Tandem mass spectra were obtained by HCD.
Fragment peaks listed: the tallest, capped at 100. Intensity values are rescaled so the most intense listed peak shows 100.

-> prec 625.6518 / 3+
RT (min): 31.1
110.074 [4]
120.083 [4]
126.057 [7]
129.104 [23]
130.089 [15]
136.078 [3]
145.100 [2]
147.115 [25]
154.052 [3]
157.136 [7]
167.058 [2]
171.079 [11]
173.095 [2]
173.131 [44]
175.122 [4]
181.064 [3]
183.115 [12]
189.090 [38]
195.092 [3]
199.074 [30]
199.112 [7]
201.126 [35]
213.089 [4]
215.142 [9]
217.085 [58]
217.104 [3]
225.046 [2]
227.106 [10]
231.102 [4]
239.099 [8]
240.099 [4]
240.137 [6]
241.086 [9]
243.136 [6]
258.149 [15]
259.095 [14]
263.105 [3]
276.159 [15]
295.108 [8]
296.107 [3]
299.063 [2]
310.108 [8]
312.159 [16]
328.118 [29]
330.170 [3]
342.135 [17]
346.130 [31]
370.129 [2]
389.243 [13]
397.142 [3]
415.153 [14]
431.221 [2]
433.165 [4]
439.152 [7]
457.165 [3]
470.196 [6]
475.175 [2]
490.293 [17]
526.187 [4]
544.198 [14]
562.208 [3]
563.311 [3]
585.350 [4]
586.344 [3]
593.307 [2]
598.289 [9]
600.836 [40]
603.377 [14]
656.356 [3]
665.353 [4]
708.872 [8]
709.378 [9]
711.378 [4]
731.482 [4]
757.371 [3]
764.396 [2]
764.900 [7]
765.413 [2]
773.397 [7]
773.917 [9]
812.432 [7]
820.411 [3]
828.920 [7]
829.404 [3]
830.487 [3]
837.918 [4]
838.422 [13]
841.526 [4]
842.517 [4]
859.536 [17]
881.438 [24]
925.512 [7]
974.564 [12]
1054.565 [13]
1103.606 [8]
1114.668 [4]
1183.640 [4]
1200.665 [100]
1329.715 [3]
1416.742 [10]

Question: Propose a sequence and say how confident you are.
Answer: ISEESEPEDQKLTLEK
Confidence: almost certain

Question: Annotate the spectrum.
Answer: 147.115 -> y1, 276.159 -> y2, 389.243 -> y3, 490.293 -> y4, 603.377 -> y5, 731.482 -> y6, 859.536 -> y7, 974.564 -> y8, 1103.606 -> y9, 1200.665 -> y10, 600.836 -> y10++, 1329.715 -> y11, 665.353 -> y11++, 1416.742 -> y12, 708.872 -> y12++, 773.397 -> y13++, 837.918 -> y14++, 881.438 -> y15++, 201.126 -> b2, 330.170 -> b3, 129.104 -> y1-H2O, 130.089 -> y1-NH3, 258.149 -> y2-H2O, 841.526 -> y7-H2O, 842.517 -> y7-NH3, 1183.640 -> y10-NH3, 656.356 -> y11-H2O++, 764.396 -> y13-H2O++, 828.920 -> y14-H2O++, 829.404 -> y14-NH3++, 183.115 -> b2-H2O, 312.159 -> b3-H2O, 173.131 -> a2, 189.090 -> int(SE-CO), 199.074 -> int(SE-H2O), 199.112 -> int(EP-CO), 215.142 -> int(LT), 217.085 -> int(SE), 227.106 -> int(EP), 231.102 -> int(EE-CO), 241.086 -> int(EE-H2O), 243.136 -> int(LE), 259.095 -> int(EE), 328.118 -> int(SEE-H2O), 342.135 -> int(PED), 346.130 -> int(SEE), 433.165 -> int(SEES), 470.196 -> int(PEDQ), 475.175 -> int(EESE), 598.289 -> int(PEDQK), 711.378 -> int(PEDQKL), 709.378 -> y12++ isotope

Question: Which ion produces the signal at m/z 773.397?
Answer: m/z 773.397 represents y13++, namely the last 13 residues (ESEPEDQKLTLEK), charge 2+.

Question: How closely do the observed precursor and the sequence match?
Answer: m/z calculated: 625.6458. Resulting error: +9.5 ppm.

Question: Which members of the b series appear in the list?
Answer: b2 and b3.

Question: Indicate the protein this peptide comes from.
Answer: GrpE protein homolog 2, mitochondrial (GRPEL2, Q8TAA5), residues 127 to 142.